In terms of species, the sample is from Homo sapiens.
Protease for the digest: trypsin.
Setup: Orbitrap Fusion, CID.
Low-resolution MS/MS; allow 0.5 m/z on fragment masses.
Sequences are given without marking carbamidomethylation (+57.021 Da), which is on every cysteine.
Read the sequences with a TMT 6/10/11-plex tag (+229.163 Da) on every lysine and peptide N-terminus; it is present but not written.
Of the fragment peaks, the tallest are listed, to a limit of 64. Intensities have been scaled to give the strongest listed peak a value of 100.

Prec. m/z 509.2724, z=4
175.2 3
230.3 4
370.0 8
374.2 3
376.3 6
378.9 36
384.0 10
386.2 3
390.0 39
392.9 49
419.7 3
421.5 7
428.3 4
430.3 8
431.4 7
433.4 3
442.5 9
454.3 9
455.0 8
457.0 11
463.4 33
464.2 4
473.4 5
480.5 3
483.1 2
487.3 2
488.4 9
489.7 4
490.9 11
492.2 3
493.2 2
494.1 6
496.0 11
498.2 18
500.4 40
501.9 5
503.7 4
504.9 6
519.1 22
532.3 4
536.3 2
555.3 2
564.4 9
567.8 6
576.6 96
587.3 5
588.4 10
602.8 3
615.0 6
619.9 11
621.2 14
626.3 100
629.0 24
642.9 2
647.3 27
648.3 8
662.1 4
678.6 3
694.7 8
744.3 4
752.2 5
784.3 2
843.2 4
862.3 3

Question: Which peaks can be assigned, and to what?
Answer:
175.2,y(1) +R
390.0,y(4)(2+) +VFK
454.3,y(5)(2+) +E
519.1,y(6)(2+) +E
576.6,y(7)(2+) +D
626.3,y(8)(2+) +V
694.7,y(9)(2+) +H
463.4,y(9)(3+)
647.3,b(4)
784.3,b(5) +H
392.9,b(5)(2+)
442.5,b(6)(2+) +V
564.4,b(8)(2+) +DE
629.0,b(9)(2+) +E
386.2,b(2)-H2O
490.9,b(7)-H2O(2+)
619.9,b(9)-H2O(2+)
376.3,a(2)
648.3,b(4) M+1

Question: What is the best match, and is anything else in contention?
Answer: SSQDHVDEEVFKR (near certain, 99%)

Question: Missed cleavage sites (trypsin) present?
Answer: Yes; the enzyme missed 1, after K12.

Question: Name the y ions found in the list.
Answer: y1, y4, y5, y6, y7, y8 and y9.

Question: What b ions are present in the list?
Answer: b4, b5, b6, b8 and b9.

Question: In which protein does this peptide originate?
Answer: Serine/threonine-protein kinase RIO1 (RIOK1, Q9BRS2), residues 415 to 427.